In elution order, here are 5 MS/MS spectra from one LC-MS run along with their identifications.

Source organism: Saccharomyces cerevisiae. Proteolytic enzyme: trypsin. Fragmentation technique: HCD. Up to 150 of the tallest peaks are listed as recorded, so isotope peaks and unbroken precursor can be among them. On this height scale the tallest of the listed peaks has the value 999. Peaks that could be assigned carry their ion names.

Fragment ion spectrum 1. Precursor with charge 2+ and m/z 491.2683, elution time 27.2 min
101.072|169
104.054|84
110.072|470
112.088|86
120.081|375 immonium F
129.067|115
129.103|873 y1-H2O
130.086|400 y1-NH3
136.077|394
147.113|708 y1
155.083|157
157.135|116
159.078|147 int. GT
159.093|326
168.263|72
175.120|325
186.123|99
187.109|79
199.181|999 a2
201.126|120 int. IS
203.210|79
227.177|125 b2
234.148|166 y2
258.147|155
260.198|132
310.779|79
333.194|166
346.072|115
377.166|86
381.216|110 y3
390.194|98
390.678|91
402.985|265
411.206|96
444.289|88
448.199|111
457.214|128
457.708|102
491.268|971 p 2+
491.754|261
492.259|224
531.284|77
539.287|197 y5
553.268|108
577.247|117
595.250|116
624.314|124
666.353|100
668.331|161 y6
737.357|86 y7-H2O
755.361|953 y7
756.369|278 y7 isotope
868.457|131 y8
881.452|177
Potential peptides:
1. LISEGTFSK (99%)

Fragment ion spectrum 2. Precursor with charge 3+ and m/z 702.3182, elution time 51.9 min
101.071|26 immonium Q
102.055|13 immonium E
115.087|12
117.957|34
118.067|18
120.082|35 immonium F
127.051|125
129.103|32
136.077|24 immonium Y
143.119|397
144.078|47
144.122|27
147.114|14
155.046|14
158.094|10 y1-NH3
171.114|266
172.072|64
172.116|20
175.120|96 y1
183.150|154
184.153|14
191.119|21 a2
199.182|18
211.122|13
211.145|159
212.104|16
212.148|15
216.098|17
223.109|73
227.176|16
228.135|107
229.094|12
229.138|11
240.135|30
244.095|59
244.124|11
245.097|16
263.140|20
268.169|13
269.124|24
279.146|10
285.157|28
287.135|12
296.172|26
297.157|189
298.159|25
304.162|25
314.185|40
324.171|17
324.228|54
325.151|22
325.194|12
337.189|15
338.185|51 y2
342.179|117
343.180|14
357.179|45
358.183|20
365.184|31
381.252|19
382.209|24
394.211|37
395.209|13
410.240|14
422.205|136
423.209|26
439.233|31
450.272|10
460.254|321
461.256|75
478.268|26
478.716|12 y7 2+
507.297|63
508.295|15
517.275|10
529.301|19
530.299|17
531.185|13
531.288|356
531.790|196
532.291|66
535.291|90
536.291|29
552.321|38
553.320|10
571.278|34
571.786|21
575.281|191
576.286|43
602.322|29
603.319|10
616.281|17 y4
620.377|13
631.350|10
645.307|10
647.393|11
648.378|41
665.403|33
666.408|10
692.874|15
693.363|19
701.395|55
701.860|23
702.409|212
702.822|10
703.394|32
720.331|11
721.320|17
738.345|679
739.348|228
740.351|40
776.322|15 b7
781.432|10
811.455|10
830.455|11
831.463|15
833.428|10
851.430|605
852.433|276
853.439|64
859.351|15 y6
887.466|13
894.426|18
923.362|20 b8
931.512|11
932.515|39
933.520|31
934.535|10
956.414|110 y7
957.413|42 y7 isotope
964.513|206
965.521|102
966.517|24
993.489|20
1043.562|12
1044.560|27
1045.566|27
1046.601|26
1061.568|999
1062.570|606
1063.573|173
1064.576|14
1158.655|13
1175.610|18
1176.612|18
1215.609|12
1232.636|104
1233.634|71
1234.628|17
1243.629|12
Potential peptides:
1. AFQADENM[Oxidation]LLPQDYDYR (90%)
Another precursor seems to contribute: GLGNPLLYDGVER/2 at m/z 701.87, with b2 171.11, b3 228.14, y2 304.16, b4 342.18, b5 439.23, y4 460.25, b6 552.32, y5 575.28, b7 665.40, y6 738.35, y7 851.43, y8 964.51, y9 1061.57, y10 1175.61, y11 1232.64

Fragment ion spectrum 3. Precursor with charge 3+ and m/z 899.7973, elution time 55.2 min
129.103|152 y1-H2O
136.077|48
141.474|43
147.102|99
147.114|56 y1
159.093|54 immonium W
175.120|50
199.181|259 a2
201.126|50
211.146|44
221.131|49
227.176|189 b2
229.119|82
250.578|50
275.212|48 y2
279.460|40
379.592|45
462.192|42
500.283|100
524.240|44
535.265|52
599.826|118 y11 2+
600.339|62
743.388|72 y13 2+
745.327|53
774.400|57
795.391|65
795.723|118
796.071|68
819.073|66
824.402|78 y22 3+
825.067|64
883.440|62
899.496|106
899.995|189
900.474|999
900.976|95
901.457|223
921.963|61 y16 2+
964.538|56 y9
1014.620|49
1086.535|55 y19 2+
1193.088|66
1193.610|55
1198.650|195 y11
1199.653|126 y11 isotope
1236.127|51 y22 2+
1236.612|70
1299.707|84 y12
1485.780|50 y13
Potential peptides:
1. LLSPDDTLDLEWTPHSEVSSSLKK (90%)

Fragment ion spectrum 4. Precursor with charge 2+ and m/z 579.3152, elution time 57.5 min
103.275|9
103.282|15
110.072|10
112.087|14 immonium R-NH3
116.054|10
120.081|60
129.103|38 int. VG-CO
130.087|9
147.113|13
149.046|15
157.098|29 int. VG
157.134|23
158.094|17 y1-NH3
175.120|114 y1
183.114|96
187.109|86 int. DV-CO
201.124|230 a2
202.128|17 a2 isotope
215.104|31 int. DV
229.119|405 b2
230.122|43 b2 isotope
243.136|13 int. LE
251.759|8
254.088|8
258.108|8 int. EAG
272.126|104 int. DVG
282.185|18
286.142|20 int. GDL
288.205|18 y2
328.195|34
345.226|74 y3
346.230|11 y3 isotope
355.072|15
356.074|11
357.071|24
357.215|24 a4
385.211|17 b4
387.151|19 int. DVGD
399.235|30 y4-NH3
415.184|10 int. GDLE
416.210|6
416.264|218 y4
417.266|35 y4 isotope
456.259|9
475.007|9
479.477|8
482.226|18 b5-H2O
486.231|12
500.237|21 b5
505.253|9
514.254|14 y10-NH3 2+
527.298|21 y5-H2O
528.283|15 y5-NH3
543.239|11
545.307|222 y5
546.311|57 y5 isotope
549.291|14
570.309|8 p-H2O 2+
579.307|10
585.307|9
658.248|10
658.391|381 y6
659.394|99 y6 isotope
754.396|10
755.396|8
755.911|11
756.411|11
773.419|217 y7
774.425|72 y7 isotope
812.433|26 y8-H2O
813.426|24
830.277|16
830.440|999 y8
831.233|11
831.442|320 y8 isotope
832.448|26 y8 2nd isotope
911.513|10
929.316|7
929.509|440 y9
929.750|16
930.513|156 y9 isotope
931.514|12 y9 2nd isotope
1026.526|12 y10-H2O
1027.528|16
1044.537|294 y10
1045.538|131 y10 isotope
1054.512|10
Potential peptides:
1. LDVGDLEAGLR (99%)

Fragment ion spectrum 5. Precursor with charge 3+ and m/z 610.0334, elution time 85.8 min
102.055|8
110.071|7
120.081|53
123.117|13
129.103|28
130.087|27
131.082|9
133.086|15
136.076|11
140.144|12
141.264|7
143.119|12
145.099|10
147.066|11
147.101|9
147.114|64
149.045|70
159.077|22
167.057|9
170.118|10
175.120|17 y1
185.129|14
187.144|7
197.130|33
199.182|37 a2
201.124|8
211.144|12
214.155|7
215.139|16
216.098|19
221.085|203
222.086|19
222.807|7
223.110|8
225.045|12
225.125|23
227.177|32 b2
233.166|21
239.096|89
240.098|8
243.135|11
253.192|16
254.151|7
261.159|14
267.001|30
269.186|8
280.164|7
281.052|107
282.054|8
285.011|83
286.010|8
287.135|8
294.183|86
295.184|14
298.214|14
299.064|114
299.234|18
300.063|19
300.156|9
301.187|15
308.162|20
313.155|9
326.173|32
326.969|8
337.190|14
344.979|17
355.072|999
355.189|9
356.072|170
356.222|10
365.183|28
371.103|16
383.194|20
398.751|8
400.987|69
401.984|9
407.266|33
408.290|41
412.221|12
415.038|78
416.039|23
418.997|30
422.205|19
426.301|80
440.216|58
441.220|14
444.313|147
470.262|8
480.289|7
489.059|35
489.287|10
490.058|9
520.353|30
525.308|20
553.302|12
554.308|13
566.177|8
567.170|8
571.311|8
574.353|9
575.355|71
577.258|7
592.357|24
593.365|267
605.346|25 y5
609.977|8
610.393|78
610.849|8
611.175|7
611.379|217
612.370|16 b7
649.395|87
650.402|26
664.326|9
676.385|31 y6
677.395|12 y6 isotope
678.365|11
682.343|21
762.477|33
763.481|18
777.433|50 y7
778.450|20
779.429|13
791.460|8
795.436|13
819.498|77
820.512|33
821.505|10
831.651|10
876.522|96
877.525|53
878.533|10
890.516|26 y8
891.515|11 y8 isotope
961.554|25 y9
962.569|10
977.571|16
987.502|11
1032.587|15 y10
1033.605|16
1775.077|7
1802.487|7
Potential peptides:
1. IIVGSAALAAAITASIMVR (90%)